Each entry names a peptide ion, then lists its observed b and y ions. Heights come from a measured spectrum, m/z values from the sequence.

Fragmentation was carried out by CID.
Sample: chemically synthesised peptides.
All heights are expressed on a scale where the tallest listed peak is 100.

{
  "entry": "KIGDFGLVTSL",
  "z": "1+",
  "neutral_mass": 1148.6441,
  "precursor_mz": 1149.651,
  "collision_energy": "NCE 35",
  "msms": [[414.23,6,"b4"],[419.25,1,"y4"],[532.33,3,"y5"],[561.30,11,"b5"],[589.36,20,"y6"],[618.32,6,"b6"],[731.41,34,"b7"],[736.42,15,"y7"],[830.48,100,"b8"],[851.45,1,"y8"],[908.47,2,"y9"],[931.52,51,"b9"],[1018.56,46,"b10"],[1021.56,7,"y10"]]
}

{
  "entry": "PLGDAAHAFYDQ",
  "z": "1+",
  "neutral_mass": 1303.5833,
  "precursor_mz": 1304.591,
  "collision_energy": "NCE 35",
  "msms": [[383.19,2,"b4"],[454.23,1,"b5"],[525.27,2,"b6"],[662.33,28,"b7"],[733.36,47,"b8"],[780.33,21,"y6"],[851.37,9,"y7"],[880.43,54,"b9"],[922.41,17,"y8"],[1037.43,3,"y9"],[1043.49,63,"b10"],[1094.45,20,"y10"],[1158.52,100,"b11"],[1207.54,3,"y11"]]
}

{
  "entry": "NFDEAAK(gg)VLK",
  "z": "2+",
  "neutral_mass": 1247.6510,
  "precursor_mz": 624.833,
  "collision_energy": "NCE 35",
  "msms": [[260.20,10,"y2"],[262.12,26,"b2"],[359.27,31,"y3"],[377.15,11,"b3"],[494.28,9,"y8^2+"],[506.19,14,"b4"],[551.78,2,"b9^2+"],[567.81,64,"y9^2+"],[577.23,14,"b5"],[601.40,34,"y4"],[648.26,8,"b6"],[672.44,41,"y5"],[743.48,40,"y6"],[872.52,34,"y7"],[890.40,15,"b7"],[987.55,100,"y8"],[989.47,14,"b8"],[1102.55,29,"b9"]]
}

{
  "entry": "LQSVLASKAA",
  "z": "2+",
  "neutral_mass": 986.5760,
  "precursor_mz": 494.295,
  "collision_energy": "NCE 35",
  "msms": [[161.09,5,"y2"],[242.15,36,"b2"],[289.19,7,"y3"],[329.18,9,"b3"],[330.21,2,"y7^2+"],[373.72,2,"y8^2+"],[376.22,17,"y4"],[414.25,14,"b8^2+"],[428.25,13,"b4"],[437.75,6,"y9^2+"],[447.26,26,"y5"],[449.77,87,"b9^2+"],[541.33,7,"b5"],[560.34,40,"y6"],[612.37,10,"b6"],[659.41,15,"y7"],[699.40,7,"b7"],[746.44,100,"y8"],[827.50,26,"b8"],[874.50,1,"y9"],[898.54,6,"b9"]]
}

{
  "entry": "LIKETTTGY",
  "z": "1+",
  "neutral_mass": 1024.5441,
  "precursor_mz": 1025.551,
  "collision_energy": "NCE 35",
  "msms": [[340.15,3,"y3"],[355.27,4,"b3"],[441.20,4,"y4"],[484.31,38,"b4"],[542.25,2,"y5"],[585.36,31,"b5"],[671.29,8,"y6"],[686.41,47,"b6"],[787.46,100,"b7"],[799.38,98,"y7"],[844.48,89,"b8"],[912.47,4,"y8"]]
}

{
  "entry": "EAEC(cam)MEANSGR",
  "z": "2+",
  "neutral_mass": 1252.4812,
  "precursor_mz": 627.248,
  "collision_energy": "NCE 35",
  "msms": [[175.12,1,"y1"],[201.09,2,"b2"],[232.14,12,"y2"],[319.17,41,"y3"],[330.13,7,"b3"],[382.67,1,"y7^2+"],[433.22,64,"y4"],[462.69,31,"y8^2+"],[490.16,7,"b4"],[504.25,100,"y5"],[527.21,35,"y9^2+"],[562.73,6,"y10^2+"],[633.30,53,"y6"],[750.24,15,"b6"],[764.34,51,"y7"],[821.28,12,"b7"],[924.37,36,"y8"],[935.32,5,"b8"],[1022.36,4,"b9"],[1053.41,9,"y9"],[1079.38,23,"b10"]]
}

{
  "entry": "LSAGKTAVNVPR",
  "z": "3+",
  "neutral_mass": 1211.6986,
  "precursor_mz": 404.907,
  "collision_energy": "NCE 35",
  "msms": [[186.12,1,"y3^2+"],[201.12,16,"b2"],[243.15,2,"y4^2+"],[272.16,7,"b3"],[292.68,2,"y5^2+"],[364.72,4,"b8^2+"],[371.24,3,"y3"],[421.74,2,"b9^2+"],[442.77,1,"y8^2+"],[457.28,2,"b5"],[471.27,14,"b10^2+"],[485.28,10,"y4"],[506.80,100,"y10^2+"],[550.31,44,"y11^2+"],[584.35,2,"y5"],[629.36,2,"b7"],[728.43,1,"b8"],[756.44,1,"y7"]]
}